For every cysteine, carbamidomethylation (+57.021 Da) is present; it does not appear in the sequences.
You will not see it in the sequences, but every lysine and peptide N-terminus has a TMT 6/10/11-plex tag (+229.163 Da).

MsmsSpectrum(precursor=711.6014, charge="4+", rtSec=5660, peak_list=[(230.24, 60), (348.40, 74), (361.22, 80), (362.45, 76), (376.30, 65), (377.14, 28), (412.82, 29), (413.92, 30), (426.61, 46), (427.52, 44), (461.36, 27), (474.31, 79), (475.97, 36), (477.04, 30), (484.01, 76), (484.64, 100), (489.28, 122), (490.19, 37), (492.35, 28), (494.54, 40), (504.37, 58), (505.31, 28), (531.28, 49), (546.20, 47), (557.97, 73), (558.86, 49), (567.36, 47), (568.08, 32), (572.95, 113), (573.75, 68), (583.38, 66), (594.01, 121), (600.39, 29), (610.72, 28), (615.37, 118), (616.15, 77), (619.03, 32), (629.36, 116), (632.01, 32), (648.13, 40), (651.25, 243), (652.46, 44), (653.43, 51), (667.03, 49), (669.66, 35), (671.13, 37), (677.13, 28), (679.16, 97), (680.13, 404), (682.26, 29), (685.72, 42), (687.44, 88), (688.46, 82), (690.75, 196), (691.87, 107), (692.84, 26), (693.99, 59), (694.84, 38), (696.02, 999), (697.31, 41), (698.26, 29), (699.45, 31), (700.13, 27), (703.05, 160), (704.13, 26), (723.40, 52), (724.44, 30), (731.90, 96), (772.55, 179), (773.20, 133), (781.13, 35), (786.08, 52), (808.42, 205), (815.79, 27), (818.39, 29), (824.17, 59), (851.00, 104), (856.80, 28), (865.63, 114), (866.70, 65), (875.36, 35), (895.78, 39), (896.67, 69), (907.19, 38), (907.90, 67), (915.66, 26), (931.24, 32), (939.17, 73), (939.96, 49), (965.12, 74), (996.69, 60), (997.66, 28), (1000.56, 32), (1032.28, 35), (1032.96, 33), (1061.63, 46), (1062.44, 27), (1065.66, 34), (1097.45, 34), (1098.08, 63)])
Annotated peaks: y12++ 808.42; y11++ or b11++ 772.55; b2 489.28; b8++ 615.37; y13++ 865.63; y8++ 572.95; b6++ 484.64; y10++ 679.16; b17+++ 731.90; y1 376.30; y2 504.37; b4 723.40; b2 13C 490.19; b4 13C 724.44
Rank 1: CVPHEDM[Oxidation]DAWGRPPPAMFQK
Confidence: firm
PTMs: oxidation on M7
Protein match: Niemann-Pick type protein 1B (PAPYR_1949, A0ABQ8UVJ2)
Location: 1000-1019
Observed mass: 2842.376 Da

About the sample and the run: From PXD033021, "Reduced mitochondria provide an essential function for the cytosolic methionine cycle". The sample analysed here came from Paratrimastix pyriformis. The study maps the subcellular proteome of the free-living anaerobic flagellate Paratrimastix pyriformis, which has reduced mitochondria, using LOPIT. Differential centrifugation fractions were TMT-labelled, pooled into one multiplex and split into high-pH reversed-phase fractions, to assign proteins to organelles including those of one-carbon folate metabolism. Recorded for this sample: material: cells; tmt channels: differential centrifugation subcellular fractions (LOPIT). The sample was digested using trypsin. Run on Orbitrap Fusion, fragmented with CID. Fragments were measured at unit resolution, so match them within 0.5 m/z.